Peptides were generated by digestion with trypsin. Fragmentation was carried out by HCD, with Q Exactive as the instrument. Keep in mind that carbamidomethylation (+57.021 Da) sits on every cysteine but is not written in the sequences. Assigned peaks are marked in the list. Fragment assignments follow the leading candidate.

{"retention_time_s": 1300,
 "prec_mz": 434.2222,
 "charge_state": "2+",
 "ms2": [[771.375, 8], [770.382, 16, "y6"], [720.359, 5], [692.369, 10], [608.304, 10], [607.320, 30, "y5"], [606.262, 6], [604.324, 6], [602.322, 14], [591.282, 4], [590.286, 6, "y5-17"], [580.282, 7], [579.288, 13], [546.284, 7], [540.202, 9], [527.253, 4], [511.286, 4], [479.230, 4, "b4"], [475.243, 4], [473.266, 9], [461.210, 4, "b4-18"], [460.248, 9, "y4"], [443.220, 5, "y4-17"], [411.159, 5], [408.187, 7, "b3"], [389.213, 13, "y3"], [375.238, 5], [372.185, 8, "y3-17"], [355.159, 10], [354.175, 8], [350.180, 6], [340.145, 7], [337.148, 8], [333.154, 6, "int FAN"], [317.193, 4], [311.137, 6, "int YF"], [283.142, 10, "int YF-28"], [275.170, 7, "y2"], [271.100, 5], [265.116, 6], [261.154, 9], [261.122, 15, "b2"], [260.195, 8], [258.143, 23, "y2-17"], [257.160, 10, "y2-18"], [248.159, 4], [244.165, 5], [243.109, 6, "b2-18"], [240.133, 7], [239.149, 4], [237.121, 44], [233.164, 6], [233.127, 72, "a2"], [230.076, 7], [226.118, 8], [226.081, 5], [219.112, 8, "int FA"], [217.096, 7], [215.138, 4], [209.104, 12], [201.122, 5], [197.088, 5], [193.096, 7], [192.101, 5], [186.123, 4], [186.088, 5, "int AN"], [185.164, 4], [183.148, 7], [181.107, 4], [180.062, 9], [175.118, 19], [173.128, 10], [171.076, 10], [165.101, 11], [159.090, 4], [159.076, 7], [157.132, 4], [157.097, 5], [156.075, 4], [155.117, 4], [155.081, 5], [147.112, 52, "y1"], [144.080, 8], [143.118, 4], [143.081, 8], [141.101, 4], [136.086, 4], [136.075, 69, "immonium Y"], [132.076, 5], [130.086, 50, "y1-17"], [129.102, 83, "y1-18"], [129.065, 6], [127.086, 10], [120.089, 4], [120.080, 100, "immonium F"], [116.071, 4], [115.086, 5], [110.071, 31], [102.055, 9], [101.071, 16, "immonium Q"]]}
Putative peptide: PYFANQK
Reliability: 0.99
Other possibilities: nothing close
Precursor mass error: +1.4 ppm
Explained intensity: 54%
Observed mass: 866.430 Da